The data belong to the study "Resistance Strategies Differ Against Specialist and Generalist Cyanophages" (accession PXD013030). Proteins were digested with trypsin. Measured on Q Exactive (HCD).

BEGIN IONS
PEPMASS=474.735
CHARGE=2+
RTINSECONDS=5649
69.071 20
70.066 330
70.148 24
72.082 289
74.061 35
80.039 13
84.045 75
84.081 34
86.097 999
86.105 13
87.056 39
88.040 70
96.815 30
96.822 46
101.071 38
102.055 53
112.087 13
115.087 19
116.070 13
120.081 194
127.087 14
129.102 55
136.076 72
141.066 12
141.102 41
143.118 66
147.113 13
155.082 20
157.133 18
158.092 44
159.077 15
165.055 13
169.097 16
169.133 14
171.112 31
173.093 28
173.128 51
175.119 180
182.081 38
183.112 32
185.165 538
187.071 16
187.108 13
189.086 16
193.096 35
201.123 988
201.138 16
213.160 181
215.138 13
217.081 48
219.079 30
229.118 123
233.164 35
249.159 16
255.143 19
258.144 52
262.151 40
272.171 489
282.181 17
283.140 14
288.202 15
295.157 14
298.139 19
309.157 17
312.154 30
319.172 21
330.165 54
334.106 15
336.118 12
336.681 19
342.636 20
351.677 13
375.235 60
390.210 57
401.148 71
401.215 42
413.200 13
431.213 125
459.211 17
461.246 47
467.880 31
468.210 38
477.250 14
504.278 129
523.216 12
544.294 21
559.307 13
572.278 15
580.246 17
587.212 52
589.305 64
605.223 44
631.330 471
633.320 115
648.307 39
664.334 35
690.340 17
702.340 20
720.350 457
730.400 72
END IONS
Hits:
- DLSEELSR: 0.98
Chemical formula: C38H65N11O17
Monoisotopic mass: 947.4560 Da
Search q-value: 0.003
Measured neutral mass: 947.455 Da
Annotated peaks:
y1: 175.12
y2: 262.15
y3: 375.24
y4: 504.28
y5: 633.32
y6: 720.35
b2: 229.12
y1-NH3: 158.09
y6-H2O: 702.34
y6-H2O++: 351.68
b3-H2O: 298.14
a1: 88.04
a2: 201.12
internal LSE-H2O: 312.15
internal LSE: 330.17
internal LSEE: 459.21
imm E-H2O: 84.05
imm L/I: 86.10
imm E: 102.06
imm R-NH3: 112.09